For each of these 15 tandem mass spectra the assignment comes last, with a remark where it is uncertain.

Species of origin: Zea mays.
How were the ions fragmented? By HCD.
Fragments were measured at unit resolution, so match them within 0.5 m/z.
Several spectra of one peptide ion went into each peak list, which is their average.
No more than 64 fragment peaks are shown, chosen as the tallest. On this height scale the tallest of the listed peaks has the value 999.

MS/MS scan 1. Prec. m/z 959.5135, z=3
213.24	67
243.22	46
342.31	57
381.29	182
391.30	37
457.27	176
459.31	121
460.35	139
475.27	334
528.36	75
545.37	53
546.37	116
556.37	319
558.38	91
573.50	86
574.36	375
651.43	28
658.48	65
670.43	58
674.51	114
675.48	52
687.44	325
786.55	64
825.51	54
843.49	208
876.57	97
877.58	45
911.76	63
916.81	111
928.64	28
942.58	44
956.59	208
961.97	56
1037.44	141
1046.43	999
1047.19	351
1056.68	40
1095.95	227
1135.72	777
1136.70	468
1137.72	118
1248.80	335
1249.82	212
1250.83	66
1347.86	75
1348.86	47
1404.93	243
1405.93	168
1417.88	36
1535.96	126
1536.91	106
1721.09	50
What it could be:
#1 EVDMVIVPATTGQMGVLPGHVATIAELK - 99%
Marked peaks:
* 1046.43 = y21++
* 1135.72 = y11
* 1136.70 = y11 iso1
* 574.36 = b5
* 1248.80 = y12
* 475.27 = b4
* 687.44 = b6
* 556.37 = b5-H2O
* 1404.93 = y14
* 1095.95 = y22++
* 1249.82 = y12 iso1
* 457.27 = b4-H2O
* 1405.93 = y14 iso1
* 460.35 = y4
* 1535.96 = y15
* 546.37 = a5
* 674.51 = y6
* 916.81 = y27+++
* 1536.91 = y15 iso1
* 573.50 = y5
* 528.36 = b10++
* 1347.86 = y13
* 786.55 = b7
* 911.76 = y18++
* 670.43 = b6-NH3
* 961.97 = y19++
* 675.48 = y6 iso1
* 1721.09 = y17
* 1348.86 = y13 iso1
* 243.22 = y2-NH3

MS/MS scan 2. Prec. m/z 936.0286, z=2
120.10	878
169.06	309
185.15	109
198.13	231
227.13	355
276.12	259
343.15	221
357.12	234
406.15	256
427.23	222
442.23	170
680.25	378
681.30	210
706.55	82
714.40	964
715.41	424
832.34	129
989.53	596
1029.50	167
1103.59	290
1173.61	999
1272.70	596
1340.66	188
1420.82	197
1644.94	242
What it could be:
#1 EPPQFVALFQPMIILK - 90%
Marked peaks:
* 1173.61 = y10
* 714.40 = y6
* 120.10 = imm. F
* 989.53 = y8
* 1272.70 = y11
* 715.41 = y6 iso1
* 680.25 = b6-H2O
* 227.13 = b2
* 1644.94 = y14
* 1029.50 = b9

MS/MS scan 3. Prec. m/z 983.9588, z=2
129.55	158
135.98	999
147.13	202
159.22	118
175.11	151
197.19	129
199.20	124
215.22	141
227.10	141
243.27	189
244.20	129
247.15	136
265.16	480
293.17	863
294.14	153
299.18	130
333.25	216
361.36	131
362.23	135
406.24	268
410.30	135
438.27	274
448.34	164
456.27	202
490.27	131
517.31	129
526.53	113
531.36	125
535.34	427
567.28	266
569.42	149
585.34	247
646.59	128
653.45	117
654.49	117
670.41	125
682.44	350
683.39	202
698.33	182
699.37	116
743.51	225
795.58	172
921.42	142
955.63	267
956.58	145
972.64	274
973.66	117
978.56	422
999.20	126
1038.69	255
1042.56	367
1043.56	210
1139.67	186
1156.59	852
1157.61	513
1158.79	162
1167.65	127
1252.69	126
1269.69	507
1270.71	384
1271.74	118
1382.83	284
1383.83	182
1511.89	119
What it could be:
#1 EYYELINSC[Carbamidomethyl]LFSDSVK - 99%
Marked peaks:
* 135.98 = imm. Y
* 293.17 = b2
* 1156.59 = y10
* 1157.61 = y10 iso1
* 1269.69 = y11
* 265.16 = a2
* 535.34 = y5
* 1270.71 = y11 iso1
* 1042.56 = y9
* 682.44 = y6
* 1382.83 = y12
* 438.27 = b3-H2O
* 955.63 = y8
* 567.28 = b4-H2O
* 585.34 = b4
* 333.25 = y3
* 1043.56 = y9 iso1
* 147.13 = y1
* 683.39 = y6 iso1
* 456.27 = b3
* 1383.83 = y12 iso1
* 698.33 = b5
* 795.58 = y7
* 448.34 = y4
* 956.58 = y8 iso1
* 517.31 = y5-H2O
* 1252.69 = y11-NH3
* 670.41 = a5
* 1511.89 = y13

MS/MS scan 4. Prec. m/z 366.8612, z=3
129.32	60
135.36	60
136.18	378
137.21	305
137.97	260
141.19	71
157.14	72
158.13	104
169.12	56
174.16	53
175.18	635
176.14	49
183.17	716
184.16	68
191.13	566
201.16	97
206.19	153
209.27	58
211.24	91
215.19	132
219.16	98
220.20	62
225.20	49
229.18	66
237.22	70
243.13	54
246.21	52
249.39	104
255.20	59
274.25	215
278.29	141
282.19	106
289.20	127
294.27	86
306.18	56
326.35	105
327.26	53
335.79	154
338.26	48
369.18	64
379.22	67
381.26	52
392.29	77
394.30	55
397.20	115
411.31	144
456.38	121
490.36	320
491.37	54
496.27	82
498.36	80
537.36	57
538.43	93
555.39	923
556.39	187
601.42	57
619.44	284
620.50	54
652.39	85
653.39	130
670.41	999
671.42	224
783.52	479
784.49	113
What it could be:
#1 FAPLDGSHVR - 99%
Marked peaks:
* 670.41 = y6
* 555.39 = y5
* 175.18 = y1
* 191.13 = a2
* 783.52 = y7
* 671.42 = y6 iso1
* 274.25 = y2
* 556.39 = y5 iso1
* 335.79 = y6++ or b7-H2O++
* 411.31 = y3
* 278.29 = y5++
* 653.39 = y6-NH3
* 784.49 = y7 iso1
* 158.13 = y1-NH3
* 219.16 = b2
* 201.16 = b2-H2O
* 294.27 = y8+++
* 652.39 = y6-H2O
* 498.36 = y4
* 392.29 = y7++
* 157.14 = y1-H2O
* 601.42 = b6
* 537.36 = y5-H2O
* 394.30 = y3-NH3

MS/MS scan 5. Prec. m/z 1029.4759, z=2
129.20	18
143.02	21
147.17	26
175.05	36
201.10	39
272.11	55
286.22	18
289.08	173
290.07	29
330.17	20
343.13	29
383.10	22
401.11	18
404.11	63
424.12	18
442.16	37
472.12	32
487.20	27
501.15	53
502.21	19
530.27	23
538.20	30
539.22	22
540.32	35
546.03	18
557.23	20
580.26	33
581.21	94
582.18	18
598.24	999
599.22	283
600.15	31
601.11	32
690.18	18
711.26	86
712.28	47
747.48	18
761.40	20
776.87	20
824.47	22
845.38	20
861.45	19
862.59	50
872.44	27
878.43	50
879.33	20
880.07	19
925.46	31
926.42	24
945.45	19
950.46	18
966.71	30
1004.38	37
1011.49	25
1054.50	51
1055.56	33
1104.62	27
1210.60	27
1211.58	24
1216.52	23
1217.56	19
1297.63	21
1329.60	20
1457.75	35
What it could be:
#1 AAEAEEC[Carbamidomethyl]SGVETLIPPDNR - 99%
Marked peaks:
* 598.24 = y5
* 599.22 = y5 iso1
* 289.08 = y2
* 581.21 = y5-NH3
* 711.26 = y6
* 404.11 = y3
* 501.15 = y4
* 1054.50 = y9
* 712.28 = y6 iso1
* 1004.38 = b10
* 175.05 = y1
* 1457.75 = y13
* 1055.56 = y9 iso1
* 580.26 = y5-H2O
* 601.11 = b6
* 472.12 = b5
* 925.46 = y8
* 343.13 = b4
* 1210.60 = y11
* 1211.58 = y11 iso1
* 1216.52 = b12-H2O
* 824.47 = y7
* 143.02 = b2
* 1297.63 = y12
* 1329.60 = b13-H2O
* 502.21 = y4 iso1
* 1217.56 = b12-H2O iso1
* 582.18 = y5-NH3 iso1

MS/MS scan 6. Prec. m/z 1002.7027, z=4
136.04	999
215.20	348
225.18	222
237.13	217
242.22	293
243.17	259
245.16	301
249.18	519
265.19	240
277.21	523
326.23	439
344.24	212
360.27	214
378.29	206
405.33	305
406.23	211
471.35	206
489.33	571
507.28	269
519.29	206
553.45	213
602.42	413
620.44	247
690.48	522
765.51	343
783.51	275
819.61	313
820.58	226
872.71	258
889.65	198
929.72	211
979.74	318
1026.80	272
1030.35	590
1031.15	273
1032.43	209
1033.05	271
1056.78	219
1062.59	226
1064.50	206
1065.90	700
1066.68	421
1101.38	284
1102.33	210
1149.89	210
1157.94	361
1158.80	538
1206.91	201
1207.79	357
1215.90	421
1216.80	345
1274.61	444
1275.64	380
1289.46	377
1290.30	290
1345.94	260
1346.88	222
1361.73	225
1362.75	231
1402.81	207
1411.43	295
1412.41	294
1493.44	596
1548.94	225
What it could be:
#1 ELTYLYIQYDEFDNAATTIMNHSPDAWDHMQFK - 99%
Marked peaks:
* 136.04 = imm. Y
* 1065.90 = y18++
* 1030.35 = y17++
* 489.33 = b4-H2O
* 277.21 = y4++ or y2-NH3
* 690.48 = y5
* 1274.61 = y10
* 326.23 = b3-H2O
* 1215.90 = y21++
* 602.42 = b5-H2O
* 1275.64 = y10 iso1
* 1289.46 = y22++
* 1157.94 = y20++
* 215.20 = a2
* 979.74 = y16++
* 1411.43 = y24++
* 1101.38 = y19++
* 783.51 = b6
* 507.28 = b4
* 872.71 = y14++
* 620.44 = b5
* 1362.75 = y11 iso1
* 1062.59 = y8
* 1361.73 = y11
* 225.18 = b2-H2O
* 553.45 = y4
* 344.24 = b3

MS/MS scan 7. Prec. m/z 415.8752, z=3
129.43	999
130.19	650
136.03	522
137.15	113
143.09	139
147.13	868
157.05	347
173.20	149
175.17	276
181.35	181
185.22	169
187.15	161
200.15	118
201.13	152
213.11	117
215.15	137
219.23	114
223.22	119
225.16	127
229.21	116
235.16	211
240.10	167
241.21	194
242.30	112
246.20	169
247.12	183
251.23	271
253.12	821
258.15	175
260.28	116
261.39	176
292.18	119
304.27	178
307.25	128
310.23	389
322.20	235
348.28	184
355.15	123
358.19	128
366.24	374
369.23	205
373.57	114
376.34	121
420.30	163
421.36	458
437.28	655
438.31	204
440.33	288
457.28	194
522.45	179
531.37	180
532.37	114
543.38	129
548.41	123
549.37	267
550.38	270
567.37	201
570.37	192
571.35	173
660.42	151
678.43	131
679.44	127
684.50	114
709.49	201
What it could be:
#1 ALHDLEEQYK - 99%
Marked peaks:
* 147.13 = y1
* 437.28 = b4
* 136.03 = imm. Y
* 310.23 = y2
* 157.05 = a2
* 550.38 = b5 or b9++
* 549.37 = y4-H2O
* 322.20 = b3
* 438.31 = y3
* 567.37 = y4
* 531.37 = y8++
* 304.27 = b3-H2O
* 185.22 = b2
* 420.30 = y3-H2O
* 292.18 = y2-H2O

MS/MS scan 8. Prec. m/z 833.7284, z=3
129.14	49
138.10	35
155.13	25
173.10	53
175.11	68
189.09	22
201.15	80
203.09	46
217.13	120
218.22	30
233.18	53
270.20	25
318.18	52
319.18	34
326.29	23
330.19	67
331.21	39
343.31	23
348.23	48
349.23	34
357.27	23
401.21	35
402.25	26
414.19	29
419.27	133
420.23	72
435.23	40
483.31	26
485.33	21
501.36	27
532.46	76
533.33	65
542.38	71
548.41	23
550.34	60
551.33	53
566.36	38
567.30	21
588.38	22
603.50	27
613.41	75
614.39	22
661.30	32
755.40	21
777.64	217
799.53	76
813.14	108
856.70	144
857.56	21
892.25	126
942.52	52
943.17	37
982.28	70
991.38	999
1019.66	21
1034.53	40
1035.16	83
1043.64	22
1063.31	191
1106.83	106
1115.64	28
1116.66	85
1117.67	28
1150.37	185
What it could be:
#1 AESSGSPTASAPGRAEEDSVAGAAPAR - 99%
Marked peaks:
* 991.38 = y21++
* 777.64 = y16++
* 1063.31 = y23++
* 1150.37 = y25++
* 856.70 = y18++
* 892.25 = y19++
* 813.14 = y17++
* 1106.83 = y24++
* 201.15 = b2
* 799.53 = y9
* 613.41 = y7
* 542.38 = y6
* 175.11 = y1
* 173.10 = a2
* 942.52 = y20++
* 270.20 = b3-H2O
* 326.29 = y3-NH3
* 343.31 = y3
* 614.39 = y7 iso1
* 485.33 = y5

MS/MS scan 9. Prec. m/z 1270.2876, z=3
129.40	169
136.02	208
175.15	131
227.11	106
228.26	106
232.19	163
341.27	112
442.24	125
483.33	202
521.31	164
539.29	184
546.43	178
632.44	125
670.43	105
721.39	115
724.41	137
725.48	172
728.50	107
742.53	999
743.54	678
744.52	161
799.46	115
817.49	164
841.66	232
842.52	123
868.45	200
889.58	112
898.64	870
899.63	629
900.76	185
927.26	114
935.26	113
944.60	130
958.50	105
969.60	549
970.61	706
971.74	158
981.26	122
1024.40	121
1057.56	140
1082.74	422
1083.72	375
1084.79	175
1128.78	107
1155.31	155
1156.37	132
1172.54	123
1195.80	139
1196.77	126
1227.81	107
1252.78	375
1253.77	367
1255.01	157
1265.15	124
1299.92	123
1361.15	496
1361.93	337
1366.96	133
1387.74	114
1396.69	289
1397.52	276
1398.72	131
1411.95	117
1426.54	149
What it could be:
#1 EDMYMM[Oxidation]SIAPENAPSKPEYLEIGIIAGVPVSIN[Deamidated]GR - 45%
#2 EDMYMM[Oxidation]SIAPEN[Deamidated]APSKPEYLEIGIIAGVPVSINGR - 35%
#3 EDMYM[Oxidation]MSIAPENAPSKPEYLEIGIIAGVPVSIN[Deamidated]GR - 10%
Marked peaks, assuming the first:
* 970.61 = y10
* 743.54 = y7
* 899.63 = y9
* 969.60 = y28+++
* 1361.15 = y26++
* 1083.72 = y11
* 1253.77 = y13
* 900.76 = y9 iso1
* 539.29 = b4
* 1084.79 = y11 iso1
* 725.48 = y7-H2O
* 817.49 = b6
* 521.31 = b4-H2O
* 232.19 = y2
* 744.52 = y7 iso1
* 971.74 = y10 iso1
* 1366.96 = y14
* 175.15 = y1
* 1196.77 = y12
* 227.11 = b2-H2O
* 670.43 = b5

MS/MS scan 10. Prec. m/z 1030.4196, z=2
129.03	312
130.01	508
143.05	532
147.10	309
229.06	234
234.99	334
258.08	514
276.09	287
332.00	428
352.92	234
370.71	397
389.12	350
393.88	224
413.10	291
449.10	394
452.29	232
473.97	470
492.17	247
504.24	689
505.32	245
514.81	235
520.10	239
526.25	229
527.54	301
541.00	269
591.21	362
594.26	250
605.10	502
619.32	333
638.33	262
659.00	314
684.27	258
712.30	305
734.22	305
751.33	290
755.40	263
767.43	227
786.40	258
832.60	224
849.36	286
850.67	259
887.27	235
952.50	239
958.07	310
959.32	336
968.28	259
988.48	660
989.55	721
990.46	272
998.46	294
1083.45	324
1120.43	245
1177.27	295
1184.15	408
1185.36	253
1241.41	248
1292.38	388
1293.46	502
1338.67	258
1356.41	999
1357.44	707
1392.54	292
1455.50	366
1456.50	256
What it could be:
#1 AAIDSM[Oxidation]VN[Deamidated]GTSM[Oxidation]DDDDIEK - 99%
Marked peaks:
* 1356.41 = y12
* 1357.44 = y12 iso1
* 504.24 = y4
* 143.05 = b2
* 605.10 = b6
* 1184.15 = y10
* 1455.50 = y13
* 389.12 = y3
* 959.32 = y17++ or b10-H2O
* 619.32 = y5
* 1083.45 = y9
* 129.03 = y1-H2O
* 147.10 = y1
* 734.22 = y6
* 276.09 = y2
* 849.36 = y7
* 1456.50 = y13 iso1
* 1241.41 = y11
* 505.32 = y4 iso1
* 352.92 = b4-H2O

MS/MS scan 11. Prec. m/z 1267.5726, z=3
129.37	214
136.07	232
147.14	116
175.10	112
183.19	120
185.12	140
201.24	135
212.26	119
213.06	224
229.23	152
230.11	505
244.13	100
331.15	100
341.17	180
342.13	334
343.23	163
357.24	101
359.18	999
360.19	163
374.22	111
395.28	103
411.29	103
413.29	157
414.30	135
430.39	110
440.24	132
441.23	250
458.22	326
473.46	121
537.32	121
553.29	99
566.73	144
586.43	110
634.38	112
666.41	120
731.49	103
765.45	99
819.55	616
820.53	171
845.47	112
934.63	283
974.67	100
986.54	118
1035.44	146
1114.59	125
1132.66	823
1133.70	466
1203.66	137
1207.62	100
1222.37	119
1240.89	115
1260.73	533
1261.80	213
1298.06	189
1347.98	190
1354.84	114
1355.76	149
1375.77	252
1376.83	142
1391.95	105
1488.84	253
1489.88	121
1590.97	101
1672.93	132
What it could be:
#1 DNEVYEEDLVDYEEEVENVIDGAPTN[Deamidated]GSSDVVKK - 99%
Marked peaks:
* 359.18 = b3
* 1132.66 = y11
* 819.55 = y8
* 1260.73 = y13
* 230.11 = b2
* 1133.70 = y11 iso1
* 342.13 = b3-NH3
* 458.22 = b4
* 934.63 = y9
* 1488.84 = y15
* 1375.77 = y14
* 441.23 = b4-NH3
* 136.07 = imm. Y
* 213.06 = b2-NH3
* 1261.80 = y13 iso1
* 1347.98 = y25++
* 1298.06 = y24++
* 341.17 = b3-H2O
* 820.53 = y8 iso1
* 360.19 = b3 iso1
* 1376.83 = y14 iso1
* 1203.66 = y12
* 440.24 = b4-H2O or b7++
* 473.46 = y4
* 1489.88 = y15 iso1
* 147.14 = y1
* 1240.89 = y23++
* 374.22 = y3
* 1590.97 = y29++
* 357.24 = y3-NH3
* 331.15 = a3

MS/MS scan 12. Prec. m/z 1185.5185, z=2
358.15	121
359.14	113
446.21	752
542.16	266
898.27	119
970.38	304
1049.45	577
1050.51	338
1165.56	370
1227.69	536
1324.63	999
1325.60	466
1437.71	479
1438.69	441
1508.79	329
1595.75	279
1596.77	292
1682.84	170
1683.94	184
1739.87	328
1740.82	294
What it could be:
#1 EGSDGNAGSSALC[Carbamidomethyl]DTTC[Carbamidomethyl]LQALSR - 90%
Marked peaks:
* 1324.63 = y11
* 446.21 = b5
* 1049.45 = y9
* 1437.71 = y12
* 1325.60 = y11 iso1
* 1438.69 = y12 iso1
* 1050.51 = y9 iso1
* 1508.79 = y13
* 1739.87 = y16
* 1740.82 = y16 iso1
* 1596.77 = y14 iso1
* 1595.75 = y14
* 542.16 = b6-H2O
* 1683.94 = y15 iso1
* 1682.84 = y15
* 358.15 = y3-NH3

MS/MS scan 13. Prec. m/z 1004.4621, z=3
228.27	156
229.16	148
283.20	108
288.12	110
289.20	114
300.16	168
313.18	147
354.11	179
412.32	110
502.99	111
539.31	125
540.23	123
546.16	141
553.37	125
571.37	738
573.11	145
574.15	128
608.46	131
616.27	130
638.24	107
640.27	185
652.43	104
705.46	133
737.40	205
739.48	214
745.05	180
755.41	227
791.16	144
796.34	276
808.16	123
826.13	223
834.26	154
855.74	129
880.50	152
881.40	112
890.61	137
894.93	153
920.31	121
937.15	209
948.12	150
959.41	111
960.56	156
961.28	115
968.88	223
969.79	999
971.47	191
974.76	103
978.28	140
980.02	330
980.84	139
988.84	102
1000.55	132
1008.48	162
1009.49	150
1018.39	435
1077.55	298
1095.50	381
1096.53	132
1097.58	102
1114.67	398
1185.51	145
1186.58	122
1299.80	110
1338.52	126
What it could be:
#1 ANIPHSFAGASPPS[Phospho]PSPMAGSSSGPAPGQAAK - 30%
#2 ANIPHSFAGASPPSPS[Phospho]PMAGSSSGPAPGQAAK - 30%
#3 ANIPHSFAGAS[Phospho]PPSPSPMAGSSSGPAPGQAAK - 25%
#4 something unlisted - 15%
Marked peaks, assuming the first:
* 571.37 = y6
* 1114.67 = y13
* 980.02 = y21++
* 796.34 = y9
* 739.48 = y8
* 1185.51 = y14 or b25++
* 978.28 = b20++
* 553.37 = y6-H2O
* 289.20 = y3
* 974.76 = y22-H3PO4++

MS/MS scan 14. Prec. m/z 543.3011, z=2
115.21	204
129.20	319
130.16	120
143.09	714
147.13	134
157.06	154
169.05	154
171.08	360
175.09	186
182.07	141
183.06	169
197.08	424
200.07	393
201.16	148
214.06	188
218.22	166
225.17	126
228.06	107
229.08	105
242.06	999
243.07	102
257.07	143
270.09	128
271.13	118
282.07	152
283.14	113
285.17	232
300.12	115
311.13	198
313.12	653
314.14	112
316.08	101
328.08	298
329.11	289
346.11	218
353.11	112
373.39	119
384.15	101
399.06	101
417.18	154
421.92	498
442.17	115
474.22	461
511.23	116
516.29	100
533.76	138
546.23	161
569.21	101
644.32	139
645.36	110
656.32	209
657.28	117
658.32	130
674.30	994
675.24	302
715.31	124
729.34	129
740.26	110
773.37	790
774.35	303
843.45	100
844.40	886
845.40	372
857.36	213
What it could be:
#1 AAVAVEAGAQAK - 99%
Marked peaks:
* 242.06 = b3
* 674.30 = y7
* 844.40 = y9
* 773.37 = y8
* 143.09 = b2
* 313.12 = b4
* 474.22 = y5
* 200.07 = y2-H2O
* 845.40 = y9 iso1
* 774.35 = y8 iso1
* 675.24 = y7 iso1
* 285.17 = a4
* 346.11 = y3
* 656.32 = y7-H2O
* 214.06 = a3
* 218.22 = y2
* 417.18 = y4
* 147.13 = y1
* 740.26 = b9
* 384.15 = a5

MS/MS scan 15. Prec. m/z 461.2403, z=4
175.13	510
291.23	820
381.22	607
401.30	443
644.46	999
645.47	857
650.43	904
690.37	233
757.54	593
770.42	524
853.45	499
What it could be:
#1 DVFEEHNITLKPQGSK - 60%
#2 something unlisted - 40%
Marked peaks:
* 644.46 = y6
* 291.23 = y3
* 757.54 = y7
* 853.45 = b7-H2O